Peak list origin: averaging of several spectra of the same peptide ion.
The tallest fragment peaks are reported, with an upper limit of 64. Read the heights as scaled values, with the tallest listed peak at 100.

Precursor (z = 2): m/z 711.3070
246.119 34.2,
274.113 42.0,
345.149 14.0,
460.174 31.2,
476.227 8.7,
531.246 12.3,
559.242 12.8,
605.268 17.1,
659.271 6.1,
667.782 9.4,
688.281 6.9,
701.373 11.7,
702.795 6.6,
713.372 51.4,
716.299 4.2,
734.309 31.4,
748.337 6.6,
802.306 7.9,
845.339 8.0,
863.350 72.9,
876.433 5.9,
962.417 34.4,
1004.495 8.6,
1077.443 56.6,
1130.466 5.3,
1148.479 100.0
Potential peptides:
1. SWADVEEEEEAK - 99%
Cleavages seen: 8 of 11; Stretches of unproven order: E9-K12
Identified fragments:
246.119,a2+
274.113,b2+
345.149,b3+
460.174,b4+
476.227,y4+
531.246,a5+
559.242,b5+
605.268,y5+
659.271,y11-NH3++
667.782,y11++
688.281,b6+
716.299,y6-H2O+
734.309,y6+
845.339,y7-H2O+
863.350,y7+
962.417,y8+
1077.443,y9+
1130.466,y10-H2O+
1148.479,y10+

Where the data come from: The sample material stems from Zea mays. These are CID spectra.